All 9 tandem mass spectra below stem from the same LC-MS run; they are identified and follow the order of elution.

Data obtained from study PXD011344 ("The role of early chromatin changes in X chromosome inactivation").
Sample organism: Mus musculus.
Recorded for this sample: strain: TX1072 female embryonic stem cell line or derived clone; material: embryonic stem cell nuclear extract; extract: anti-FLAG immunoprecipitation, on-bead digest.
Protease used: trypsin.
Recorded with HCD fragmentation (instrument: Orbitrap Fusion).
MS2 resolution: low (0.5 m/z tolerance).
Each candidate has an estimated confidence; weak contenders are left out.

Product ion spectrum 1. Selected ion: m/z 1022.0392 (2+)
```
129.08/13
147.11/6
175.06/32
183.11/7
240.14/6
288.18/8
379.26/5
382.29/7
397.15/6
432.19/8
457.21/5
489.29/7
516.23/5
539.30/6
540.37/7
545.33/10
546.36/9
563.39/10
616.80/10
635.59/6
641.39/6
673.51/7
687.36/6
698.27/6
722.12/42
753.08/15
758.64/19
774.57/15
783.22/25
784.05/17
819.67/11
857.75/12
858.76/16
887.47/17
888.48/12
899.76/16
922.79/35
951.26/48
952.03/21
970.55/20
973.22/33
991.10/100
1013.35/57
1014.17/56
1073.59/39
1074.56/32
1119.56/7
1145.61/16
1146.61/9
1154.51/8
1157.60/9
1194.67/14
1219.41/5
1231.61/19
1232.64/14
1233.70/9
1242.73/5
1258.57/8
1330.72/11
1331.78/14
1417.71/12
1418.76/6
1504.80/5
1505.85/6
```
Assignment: AAGPLESSGKEEITQLKER, near certain
Mods: none
Monoisotopic mass: 2042.0644 Da
Matched intensity: 33%
Peak identities: 175.06 (y1); 432.19 (y3); 545.33 (y4); 673.51 (y5); 774.57 (y6); 887.47 (y7); 1145.61 (y9); 1330.72 (y11); 1417.71 (y12); 1504.80 (y13); 753.08 (y13++); 922.79 (y16++); 951.26 (y17++); 539.30 (b6); 183.11 (b3-NH3); 382.29 (a5); 1013.35 (p-H2O++); 888.48 (y7 isotope); 1146.61 (y9 isotope); 1418.76 (y12 isotope)

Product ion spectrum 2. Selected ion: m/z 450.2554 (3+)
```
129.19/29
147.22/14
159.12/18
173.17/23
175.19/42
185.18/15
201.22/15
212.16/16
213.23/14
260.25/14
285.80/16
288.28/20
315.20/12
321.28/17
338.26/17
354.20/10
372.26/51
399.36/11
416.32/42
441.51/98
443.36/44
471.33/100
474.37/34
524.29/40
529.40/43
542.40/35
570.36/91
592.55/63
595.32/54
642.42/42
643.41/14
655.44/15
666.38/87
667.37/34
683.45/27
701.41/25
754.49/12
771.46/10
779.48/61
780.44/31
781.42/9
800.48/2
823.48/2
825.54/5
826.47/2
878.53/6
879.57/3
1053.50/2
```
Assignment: RSQVVIAAWYR, near certain
Mods: none
Monoisotopic mass: 1347.7412 Da
Matched intensity: 58%
Peak identities: 175.19 (y1); 338.26 (y2); 524.29 (y3); 595.32 (y4); 666.38 (y5); 779.48 (y6); 878.53 (y7); 372.26 (b3); 471.33 (b4); 570.36 (b5); 285.80 (b5++); 683.45 (b6); 754.49 (b7); 825.54 (b8); 321.28 (y2-NH3); 354.20 (b3-H2O); 129.19 (a1); 443.36 (a4); 159.12 (immonium W); 667.37 (y5 isotope); 780.44 (y6 isotope); 826.47 (b8 isotope); 879.57 (y7 isotope)

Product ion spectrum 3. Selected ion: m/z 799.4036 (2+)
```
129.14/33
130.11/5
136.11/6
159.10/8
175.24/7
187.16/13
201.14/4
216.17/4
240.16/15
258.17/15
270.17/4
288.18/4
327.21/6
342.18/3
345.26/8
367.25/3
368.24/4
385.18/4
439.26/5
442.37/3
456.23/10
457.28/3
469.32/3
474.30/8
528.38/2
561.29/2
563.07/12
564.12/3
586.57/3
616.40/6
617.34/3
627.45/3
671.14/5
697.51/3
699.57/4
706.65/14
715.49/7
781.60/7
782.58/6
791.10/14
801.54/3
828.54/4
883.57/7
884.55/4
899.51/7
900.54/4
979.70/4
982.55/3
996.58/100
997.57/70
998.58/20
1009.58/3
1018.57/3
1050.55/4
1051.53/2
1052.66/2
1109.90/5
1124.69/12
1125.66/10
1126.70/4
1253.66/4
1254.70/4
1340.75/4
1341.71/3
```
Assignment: GEASEKPAIVFMYR, near certain
Mods: none
Monoisotopic mass: 1596.7970 Da
Matched intensity: 68%
Peak identities: 175.24 (y1); 469.32 (y3); 616.40 (y4); 715.49 (y5); 828.54 (y6); 899.51 (y7); 996.58 (y8); 1124.69 (y9); 563.07 (y9++); 627.45 (y10++); 1340.75 (y11); 671.14 (y11++); 706.65 (y12++); 187.16 (b2); 258.17 (b3); 345.26 (b4); 474.30 (b5); 699.57 (b7); 883.57 (b9); 982.55 (b10); 979.70 (y8-NH3); 240.16 (b3-H2O); 327.21 (b4-H2O); 456.23 (b5-H2O); 159.10 (a2); 136.11 (immonium Y); 884.55 (b9 isotope); 900.54 (y7 isotope); 997.57 (y8 isotope); 1125.66 (y9 isotope); 1341.71 (y11 isotope)

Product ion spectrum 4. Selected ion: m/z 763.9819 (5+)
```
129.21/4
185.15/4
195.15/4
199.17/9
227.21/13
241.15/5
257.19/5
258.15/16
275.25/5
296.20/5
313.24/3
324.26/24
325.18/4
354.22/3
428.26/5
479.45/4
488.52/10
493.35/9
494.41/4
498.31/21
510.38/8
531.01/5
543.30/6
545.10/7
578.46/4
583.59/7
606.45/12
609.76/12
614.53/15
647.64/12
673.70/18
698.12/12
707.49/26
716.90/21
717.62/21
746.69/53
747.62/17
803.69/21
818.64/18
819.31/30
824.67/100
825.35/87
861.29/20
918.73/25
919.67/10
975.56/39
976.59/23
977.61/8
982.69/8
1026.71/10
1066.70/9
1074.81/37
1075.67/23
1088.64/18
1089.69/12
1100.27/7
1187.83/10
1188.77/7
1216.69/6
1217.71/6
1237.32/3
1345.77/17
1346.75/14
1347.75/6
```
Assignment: ELLHITPGGGLQEPPEPSQDDNPTQVRWPGSAHQK, near certain
Mods: none
Monoisotopic mass: 3814.8663 Da
Matched intensity: 54%
Peak identities: 275.25 (y2); 1066.70 (y9); 583.59 (y10++); 647.64 (y11++); 698.12 (y12++); 746.69 (y13++); 803.69 (y14++); 982.69 (y17++); 1074.81 (y19++); 716.90 (y19+++); 1187.83 (y21++); 824.67 (y22+++); 493.35 (b4); 606.45 (b5); 707.49 (b6); 354.22 (b6++); 975.56 (b10); 488.52 (b10++); 1088.64 (b11); 1216.69 (b12); 1345.77 (b13); 673.70 (b13++); 257.19 (y2-H2O); 258.15 (y2-NH3); 578.46 (a5); 494.41 (b4 isotope); 976.59 (b10 isotope); 1089.69 (b11 isotope); 1346.75 (b13 isotope)

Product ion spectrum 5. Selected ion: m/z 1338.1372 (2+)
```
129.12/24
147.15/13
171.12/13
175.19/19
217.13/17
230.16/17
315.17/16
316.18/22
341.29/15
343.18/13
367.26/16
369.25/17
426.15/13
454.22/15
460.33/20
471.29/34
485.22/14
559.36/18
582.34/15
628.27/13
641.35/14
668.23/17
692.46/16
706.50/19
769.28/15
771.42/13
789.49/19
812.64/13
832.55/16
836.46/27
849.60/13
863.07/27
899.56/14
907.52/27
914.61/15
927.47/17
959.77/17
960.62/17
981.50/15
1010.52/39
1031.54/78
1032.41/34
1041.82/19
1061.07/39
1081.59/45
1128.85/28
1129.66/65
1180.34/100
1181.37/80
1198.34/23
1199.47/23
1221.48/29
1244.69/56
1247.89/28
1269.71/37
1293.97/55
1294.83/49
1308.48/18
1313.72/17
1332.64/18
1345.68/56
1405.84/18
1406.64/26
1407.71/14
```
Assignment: ADVNAQSSTGNTALTYACAGGYVDVVK, very likely
Mods: none
Monoisotopic mass: 2674.2545 Da
Matched intensity: 24%
Peak identities: 147.15 (y1); 460.33 (y4); 559.36 (y5); 836.46 (y8); 907.52 (y9); 1010.52 (y10); 1081.59 (y11); 1244.69 (y12); 1345.68 (y13); 471.29 (b5); 129.12 (y1-H2O); 454.22 (b5-NH3); 582.34 (b6-NH3); 1313.72 (b14-NH3)

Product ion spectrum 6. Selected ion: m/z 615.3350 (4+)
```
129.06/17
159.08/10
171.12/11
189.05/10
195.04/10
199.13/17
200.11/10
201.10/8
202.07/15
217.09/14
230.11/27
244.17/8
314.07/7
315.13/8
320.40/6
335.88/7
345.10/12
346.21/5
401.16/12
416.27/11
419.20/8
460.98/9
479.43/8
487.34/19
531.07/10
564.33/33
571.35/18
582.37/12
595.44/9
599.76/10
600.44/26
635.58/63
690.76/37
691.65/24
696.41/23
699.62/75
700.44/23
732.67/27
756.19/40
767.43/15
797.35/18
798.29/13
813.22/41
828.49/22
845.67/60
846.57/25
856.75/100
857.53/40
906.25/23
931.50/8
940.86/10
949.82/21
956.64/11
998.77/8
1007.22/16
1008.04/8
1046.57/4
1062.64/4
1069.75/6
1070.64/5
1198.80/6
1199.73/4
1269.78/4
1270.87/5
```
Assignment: TQDTDSVSNLQAELKEVLALRK, near certain
Mods: none
Monoisotopic mass: 2457.3075 Da
Matched intensity: 52%
Peak identities: 416.27 (y3); 487.34 (y4); 244.17 (y4++); 600.44 (y5); 828.49 (y7); 956.64 (y8); 1069.75 (y9); 1198.80 (y10); 1269.78 (y11); 635.58 (y11++); 756.19 (y13++); 813.22 (y14++); 856.75 (y15++); 571.35 (y15+++); 906.25 (y16++); 949.82 (y17++); 1007.22 (y18++); 230.11 (b2); 345.10 (b3); 595.44 (b11++); 129.06 (y1-H2O); 582.37 (y5-H2O); 202.07 (a2); 699.62 (y12++ or y6); 1199.73 (y10 isotope)

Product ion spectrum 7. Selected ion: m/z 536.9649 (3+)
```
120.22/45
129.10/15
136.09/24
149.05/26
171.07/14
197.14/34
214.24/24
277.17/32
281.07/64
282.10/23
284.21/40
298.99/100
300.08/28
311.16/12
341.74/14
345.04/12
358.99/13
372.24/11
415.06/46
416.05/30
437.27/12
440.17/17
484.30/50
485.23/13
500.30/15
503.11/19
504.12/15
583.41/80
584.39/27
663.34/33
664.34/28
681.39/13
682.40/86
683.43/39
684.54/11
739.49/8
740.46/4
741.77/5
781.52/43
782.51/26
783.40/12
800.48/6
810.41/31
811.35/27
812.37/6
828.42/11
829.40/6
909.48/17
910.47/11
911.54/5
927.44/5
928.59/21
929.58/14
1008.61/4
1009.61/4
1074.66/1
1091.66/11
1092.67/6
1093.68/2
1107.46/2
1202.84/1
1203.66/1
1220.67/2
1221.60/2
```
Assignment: QLFEYFVVVSLHK, near certain
Mods: none
Monoisotopic mass: 1607.8712 Da
Matched intensity: 58%
Peak identities: 284.21 (y2); 484.30 (y4); 583.41 (y5); 682.40 (y6); 341.74 (y6++); 781.52 (y7); 928.59 (y8); 1091.66 (y9); 1220.67 (y10); 681.39 (b5); 828.42 (b6); 415.06 (b6++); 927.44 (b7); 129.10 (y1-H2O); 372.24 (b3-NH3); 500.30 (b4-H2O); 810.41 (b6-H2O); 909.48 (b7-H2O); 1008.61 (b8-H2O); 214.24 (a2); 663.34 (b11++ or b5-H2O); 120.22 (immonium F); 136.09 (immonium Y); 485.23 (y4 isotope); 584.39 (y5 isotope); 683.43 (y6 isotope); 782.51 (y7 isotope); 829.40 (b6 isotope); 910.47 (b7-H2O isotope); 929.58 (y8 isotope); 1092.67 (y9 isotope)

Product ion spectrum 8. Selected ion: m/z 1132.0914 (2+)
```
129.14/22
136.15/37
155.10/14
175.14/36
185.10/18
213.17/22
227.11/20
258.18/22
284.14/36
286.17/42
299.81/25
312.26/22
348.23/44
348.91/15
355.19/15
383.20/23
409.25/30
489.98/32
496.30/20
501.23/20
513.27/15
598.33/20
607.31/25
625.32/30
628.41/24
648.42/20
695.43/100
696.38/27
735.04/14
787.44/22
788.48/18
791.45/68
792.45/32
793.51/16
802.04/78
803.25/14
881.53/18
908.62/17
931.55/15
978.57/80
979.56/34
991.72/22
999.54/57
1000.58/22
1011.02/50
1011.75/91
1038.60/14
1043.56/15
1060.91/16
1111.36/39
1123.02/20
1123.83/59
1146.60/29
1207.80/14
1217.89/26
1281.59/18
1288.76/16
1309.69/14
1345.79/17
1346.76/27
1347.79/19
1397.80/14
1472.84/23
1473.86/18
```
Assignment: LENRYDALAAQVAAEVQFVR, very likely
Mods: none
Monoisotopic mass: 2262.1757 Da
Matched intensity: 23%
Peak identities: 175.14 (y1); 648.42 (y5); 1146.60 (y10); 1217.89 (y11); 1288.76 (y12); 1472.84 (y14); 1011.02 (y18++); 513.27 (b4); 791.45 (b6); 496.30 (b4-NH3); 1397.80 (b13-H2O); 1123.02 (p-H2O++); 136.15 (immonium Y); 792.45 (b6 isotope); 1473.86 (y14 isotope)

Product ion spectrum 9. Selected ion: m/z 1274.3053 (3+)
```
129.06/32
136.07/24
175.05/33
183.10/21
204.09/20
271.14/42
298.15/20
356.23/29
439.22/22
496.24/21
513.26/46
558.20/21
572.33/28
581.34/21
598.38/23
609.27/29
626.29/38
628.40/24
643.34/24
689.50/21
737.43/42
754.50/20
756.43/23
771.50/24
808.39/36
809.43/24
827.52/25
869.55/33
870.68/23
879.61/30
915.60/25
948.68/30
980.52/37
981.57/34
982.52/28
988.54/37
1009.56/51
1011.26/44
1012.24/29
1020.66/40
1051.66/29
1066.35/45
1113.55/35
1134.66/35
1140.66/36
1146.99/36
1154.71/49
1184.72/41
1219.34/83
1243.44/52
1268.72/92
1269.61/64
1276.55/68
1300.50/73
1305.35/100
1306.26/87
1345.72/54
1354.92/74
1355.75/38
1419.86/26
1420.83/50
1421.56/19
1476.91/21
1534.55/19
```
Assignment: VGNIEIKDLMVGDEASELRSMLEVNYPMENGIVR, very likely
Mods: none
Monoisotopic mass: 3819.8845 Da
Matched intensity: 44%
Peak identities: 175.05 (y1); 558.20 (y5); 915.60 (y8); 1420.83 (y12); 1011.26 (y17++); 1154.71 (y20++); 1219.34 (y21++); 1276.55 (y22++); 1305.35 (y23++); 1354.92 (y24++); 1476.91 (y26++); 1534.55 (y27++); 1146.99 (y30+++); 271.14 (b3); 513.26 (b5); 626.29 (b6); 754.50 (b7); 869.55 (b8); 1113.55 (b10); 496.24 (b5-NH3); 609.27 (b6-NH3); 948.68 (b18-H2O++); 129.06 (a2); 356.23 (a4); 598.38 (a6); 136.07 (immonium Y); 870.68 (b8 isotope)